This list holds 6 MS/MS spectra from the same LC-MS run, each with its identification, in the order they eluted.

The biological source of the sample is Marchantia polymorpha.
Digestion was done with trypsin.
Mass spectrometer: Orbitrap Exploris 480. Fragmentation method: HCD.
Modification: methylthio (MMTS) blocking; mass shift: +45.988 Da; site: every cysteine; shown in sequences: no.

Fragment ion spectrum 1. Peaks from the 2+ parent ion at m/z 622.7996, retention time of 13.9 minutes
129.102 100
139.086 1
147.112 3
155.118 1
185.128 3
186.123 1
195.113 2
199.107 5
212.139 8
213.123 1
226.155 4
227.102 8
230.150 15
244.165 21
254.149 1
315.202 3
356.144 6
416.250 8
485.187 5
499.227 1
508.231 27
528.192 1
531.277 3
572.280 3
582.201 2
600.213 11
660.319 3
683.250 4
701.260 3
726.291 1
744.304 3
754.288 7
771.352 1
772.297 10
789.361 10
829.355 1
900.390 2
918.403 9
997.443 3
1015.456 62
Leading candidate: TKPEEEDTAPK
Certainty: high, 99%
Elemental formula: C52H85N13O22
Monoisotopic mass: 1243.5932 Da
Matched peaks: y_1-H2O = 129.102, y_1 = 147.112, internal PE-CO = 199.107, b_2-H2O = 212.139, b_2-NH3 = 213.123, y_2-H2O = 226.155, internal PE = 227.102, b_2 = 230.150, y_2 = 244.165, y_3 = 315.202, internal PEE = 356.144, y_4 = 416.250, internal PEEE = 485.187, y_9-H2O++ = 499.227, y_9++ = 508.231, y_5 = 531.277, y_10++ = 572.280, internal PEEED = 600.213, y_6 = 660.319, internal PEEEDT = 701.260, y_7-H2O = 771.352, y_7 = 789.361, b_7 = 829.355, y_8-H2O = 900.390, y_8 = 918.403, y_9-H2O = 997.443, y_9 = 1015.456

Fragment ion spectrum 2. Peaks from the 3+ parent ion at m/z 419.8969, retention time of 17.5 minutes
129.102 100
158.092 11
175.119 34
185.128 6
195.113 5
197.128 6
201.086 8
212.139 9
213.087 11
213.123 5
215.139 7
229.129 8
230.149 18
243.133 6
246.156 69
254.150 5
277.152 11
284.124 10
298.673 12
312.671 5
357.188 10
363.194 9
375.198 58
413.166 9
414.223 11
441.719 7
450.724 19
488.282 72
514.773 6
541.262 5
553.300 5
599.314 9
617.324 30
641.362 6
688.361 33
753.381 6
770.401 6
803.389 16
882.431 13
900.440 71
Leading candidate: KTKPDAELEAR
Certainty: high, 99%
Elemental formula: C53H92N16O19
Monoisotopic mass: 1256.6725 Da
Matched peaks: y_1-NH3 = 158.092, y_1 = 175.119, internal AE = 201.086, b_2-H2O = 212.139, internal PD = 213.087, b_2-NH3 = 213.123, internal EL-CO = 215.139, y_2-NH3 = 229.129, b_2 = 230.149, internal EL = 243.133, y_2 = 246.156, b_5-NH3++ = 277.152, internal PDA = 284.124, b_6-NH3++ = 312.671, y_3-H2O = 357.188, y_3 = 375.198, internal PDAE = 413.166, precursor-NH3+++ = 414.223, y_8-H2O++ = 441.719, y_8++ = 450.724, y_4 = 488.282, y_9++ = 514.773, b_5-NH3 = 553.300, y_5-H2O = 599.314, y_5 = 617.324, b_6 = 641.362, y_6 = 688.361, b_7-NH3 = 753.381, b_7 = 770.401, y_7 = 803.389, y_8-H2O = 882.431, y_8 = 900.440

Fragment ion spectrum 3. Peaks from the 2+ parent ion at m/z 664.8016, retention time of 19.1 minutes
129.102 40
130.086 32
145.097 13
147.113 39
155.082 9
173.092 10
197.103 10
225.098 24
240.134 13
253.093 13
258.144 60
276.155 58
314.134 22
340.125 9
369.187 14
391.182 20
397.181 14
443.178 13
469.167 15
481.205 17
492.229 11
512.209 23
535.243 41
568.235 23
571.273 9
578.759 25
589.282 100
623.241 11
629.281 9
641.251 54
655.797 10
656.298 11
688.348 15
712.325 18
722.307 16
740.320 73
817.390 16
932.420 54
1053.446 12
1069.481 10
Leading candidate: ATSHDEVPTDEK
Certainty: high, 99%
Elemental formula: C54H85N15O24
Monoisotopic mass: 1327.5892 Da
Matched peaks: y_1-H2O = 129.102, y_1-NH3 = 130.086, a_2 = 145.097, y_1 = 147.113, b_2-H2O = 155.082, b_2 = 173.092, internal SH-CO = 197.103, internal SH = 225.098, internal HD = 253.093, y_2-H2O = 258.144, y_2 = 276.155, internal PTD = 314.134, internal SHD = 340.125, a_4 = 369.187, y_3 = 391.182, b_4 = 397.181, internal PTDE = 443.178, internal SHDE = 469.167, internal HDEV = 481.205, y_4 = 492.229, b_5 = 512.209, y_9++ = 535.243, y_5-H2O = 571.273, y_10++ = 578.759, y_5 = 589.282, b_6-H2O = 623.241, y_11++ = 629.281, b_6 = 641.251, precursor-H2O++ = 655.797, precursor-H2O++ 13C = 656.298, y_6 = 688.348, a_7 = 712.325, b_7-H2O = 722.307, b_7 = 740.320, y_7 = 817.390, y_8 = 932.420, b_10 = 1053.446, y_9 = 1069.481

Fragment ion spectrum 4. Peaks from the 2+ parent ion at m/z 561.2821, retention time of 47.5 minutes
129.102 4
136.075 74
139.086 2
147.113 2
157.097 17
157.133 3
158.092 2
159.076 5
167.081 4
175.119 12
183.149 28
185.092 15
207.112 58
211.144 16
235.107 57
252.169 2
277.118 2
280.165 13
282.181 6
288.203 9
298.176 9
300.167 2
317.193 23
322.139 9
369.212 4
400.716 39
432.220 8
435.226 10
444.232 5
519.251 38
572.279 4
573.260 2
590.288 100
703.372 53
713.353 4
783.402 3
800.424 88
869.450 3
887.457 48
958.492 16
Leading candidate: YASPLASDAAR
Certainty: high, 99%
Elemental formula: C48H76N14O17
Monoisotopic mass: 1120.5513 Da
Matched peaks: Y immonium = 136.075, internal SP-CO = 157.097, y_1-NH3 = 158.092, internal AS = 159.076, internal SP-H2O = 167.081, y_1 = 175.119, internal PL-CO = 183.149, internal SP = 185.092, a_2 = 207.112, internal PL = 211.144, b_2 = 235.107, internal SPL-H2O = 280.165, internal PLA = 282.181, internal SPL = 298.176, y_3-NH3 = 300.167, y_3 = 317.193, b_3 = 322.139, internal ASPL = 369.212, y_8++ = 400.716, y_4 = 432.220, y_9-H2O++ = 435.226, y_9++ = 444.232, y_5 = 519.251, y_6-H2O = 572.279, y_6-NH3 = 573.260, y_6 = 590.288, y_7 = 703.372, y_8-NH3 = 783.402, y_8 = 800.424, y_9-H2O = 869.450, y_9 = 887.457, y_10 = 958.492

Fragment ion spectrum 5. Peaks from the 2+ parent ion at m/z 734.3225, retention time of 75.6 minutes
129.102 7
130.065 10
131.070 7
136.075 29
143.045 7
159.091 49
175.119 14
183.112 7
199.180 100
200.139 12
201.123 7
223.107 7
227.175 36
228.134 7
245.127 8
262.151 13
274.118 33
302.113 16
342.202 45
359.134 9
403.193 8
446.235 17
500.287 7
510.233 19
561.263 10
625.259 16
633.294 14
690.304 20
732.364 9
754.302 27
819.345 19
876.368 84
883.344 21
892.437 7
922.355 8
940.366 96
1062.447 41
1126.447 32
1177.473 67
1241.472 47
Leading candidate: LLDWGEEDTM(+15.99)SR
Certainty: high, 99%
Elemental formula: C61H94N16O24S
Monoisotopic mass: 1466.6348 Da
Matched peaks: W immonium = 159.091, y_1 = 175.119, a_2 = 199.180, b_2 = 227.175, y_2-NH3 = 245.127, y_2 = 262.151, internal DW-CO = 274.118, internal DW = 302.113, b_3 = 342.202, internal DWG = 359.134, y_4-CH4SO = 446.235, y_4 = 510.233, y_5-CH4SO = 561.263, y_5 = 625.259, y_6-CH4SO = 690.304, y_6 = 754.302, y_7-CH4SO = 819.345, y_8-CH4SO = 876.368, y_7 = 883.344, y_8-H2O = 922.355, y_8 = 940.366, y_9-CH4SO = 1062.447, y_9 = 1126.447, y_10-CH4SO = 1177.473, y_10 = 1241.472

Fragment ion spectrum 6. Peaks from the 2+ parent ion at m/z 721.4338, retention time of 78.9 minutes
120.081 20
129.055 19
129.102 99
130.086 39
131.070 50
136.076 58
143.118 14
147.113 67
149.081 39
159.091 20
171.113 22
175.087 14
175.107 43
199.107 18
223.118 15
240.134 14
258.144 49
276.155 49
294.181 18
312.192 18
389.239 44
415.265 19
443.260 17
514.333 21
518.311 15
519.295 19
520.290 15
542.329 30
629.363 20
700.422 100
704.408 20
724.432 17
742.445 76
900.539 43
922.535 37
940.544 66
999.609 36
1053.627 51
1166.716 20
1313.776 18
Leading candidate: KGSGLVSIPTILEK
Certainty: high, 99%
Elemental formula: C65H116N16O20
Monoisotopic mass: 1440.8552 Da
Matched peaks: y_1-H2O = 129.102, y_1-NH3 = 130.086, internal GL-CO = 143.118, y_1 = 147.113, internal GL = 171.113, internal PT = 199.107, y_2-H2O = 258.144, y_2 = 276.155, internal IPT-H2O = 294.181, internal IPT = 312.192, y_3 = 389.239, a_5 = 415.265, b_5 = 443.260, a_6 = 514.333, b_11-H2O++ = 518.311, b_6 = 542.329, b_7 = 629.363, y_6 = 700.422, b_8-H2O = 724.432, b_8 = 742.445, y_8 = 900.539, b_10-H2O = 922.535, b_10 = 940.544, y_9 = 999.609, b_11 = 1053.627, b_12 = 1166.716, y_13 = 1313.776